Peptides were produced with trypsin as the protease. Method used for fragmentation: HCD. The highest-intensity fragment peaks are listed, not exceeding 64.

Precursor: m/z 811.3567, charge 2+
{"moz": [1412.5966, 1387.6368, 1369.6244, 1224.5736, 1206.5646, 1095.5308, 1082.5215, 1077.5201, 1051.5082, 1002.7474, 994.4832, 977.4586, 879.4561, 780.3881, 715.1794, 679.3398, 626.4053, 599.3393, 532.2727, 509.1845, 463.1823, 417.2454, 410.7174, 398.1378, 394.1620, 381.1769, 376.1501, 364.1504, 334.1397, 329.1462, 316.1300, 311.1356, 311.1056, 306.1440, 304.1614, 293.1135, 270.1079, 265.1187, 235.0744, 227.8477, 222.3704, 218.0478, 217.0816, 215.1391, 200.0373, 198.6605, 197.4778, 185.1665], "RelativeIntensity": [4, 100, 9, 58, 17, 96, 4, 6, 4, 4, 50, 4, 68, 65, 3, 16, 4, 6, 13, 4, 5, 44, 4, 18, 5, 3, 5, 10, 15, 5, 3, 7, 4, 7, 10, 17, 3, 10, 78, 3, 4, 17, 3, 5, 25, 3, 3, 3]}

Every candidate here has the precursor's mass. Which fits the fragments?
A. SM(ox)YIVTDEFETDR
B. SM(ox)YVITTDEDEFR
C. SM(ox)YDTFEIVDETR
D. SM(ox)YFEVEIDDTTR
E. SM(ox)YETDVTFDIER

Answer E: SM(ox)YETDVTFDIER. b and y ions matched: 4 for A, 4 for B, 4 for C, 5 for D and 12 for E.

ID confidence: 99%
Ions assigned:
int. TD: 217.0816
b2: 235.0744
int. YE-CO: 265.1187
int. YE: 293.1135
y2: 304.1614
int. M(ox)Y: 311.1056
b3-CH4SO: 334.1397
int. TFD: 364.1504
int. YET-H2O: 376.1501
int. YET: 394.1620
b3: 398.1378
y3: 417.2454
b4-CH4SO: 463.1823
int. YETD: 509.1845
y4: 532.2727
y5: 679.3398
y6: 780.3881
y7: 879.4561
y8-NH3: 977.4586
y8: 994.4832
y9-H2O: 1077.5201
y9: 1095.5308
y10-H2O: 1206.5646
y10: 1224.5736
y11-H2O: 1369.6244
y11: 1387.6368